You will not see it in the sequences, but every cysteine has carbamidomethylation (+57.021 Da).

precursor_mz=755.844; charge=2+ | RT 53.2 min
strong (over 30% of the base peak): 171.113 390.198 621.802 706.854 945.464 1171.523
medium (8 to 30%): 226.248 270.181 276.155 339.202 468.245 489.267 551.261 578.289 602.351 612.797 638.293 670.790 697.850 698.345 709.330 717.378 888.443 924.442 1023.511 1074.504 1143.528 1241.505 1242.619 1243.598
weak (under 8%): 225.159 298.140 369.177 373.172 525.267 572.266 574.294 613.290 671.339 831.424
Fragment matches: {"171.113": "b2", "270.181": "b3", "276.155": "y2", "339.202": "b4-H3PO4", "373.172": "y3-NH3", "390.198": "y3", "468.245": "b5-H3PO4", "489.267": "y4", "525.267": "b6-H3PO4", "572.266": "y11-H3PO4²⁺", "602.351": "y5", "621.802": "y12-H3PO4²⁺", "670.790": "y12²⁺", "671.339": "y13-H3PO4²⁺", "706.854": "p-H3PO4²⁺", "717.378": "y6", "831.424": "y7", "888.443": "y8", "924.442": "b10-H3PO4", "945.464": "y9", "1023.511": "b11-H3PO4", "1074.504": "y10", "1143.528": "y11-H3PO4", "1241.505": "y11"}
Candidates, best first: {"AVVS[+79.9663]EGGNDLVNEK": 0.99}
PTMs: phosphorylation on S4
Chemical formula: C59H100N17O27P
Theoretical neutral mass: 1509.6712 Da
Matched intensity: 73%
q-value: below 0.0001
Species: Arabidopsis thaliana
Residues the ladder does not order: A1-V2, E13-K14

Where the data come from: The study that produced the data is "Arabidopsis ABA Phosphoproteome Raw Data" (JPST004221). The sample originates from Arabidopsis thaliana. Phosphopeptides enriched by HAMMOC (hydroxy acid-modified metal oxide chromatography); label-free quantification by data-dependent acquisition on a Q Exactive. Sample details: strain: Col-0; genotype: wild type; material: root; treatment: abscisic acid (ABA); dose: 50 µM; time: 0 min; extract: phosphopeptide enrichment (HAMMOC). The peptides result from digestion with trypsin. Precursors were fragmented using HCD; instrument: Q Exactive.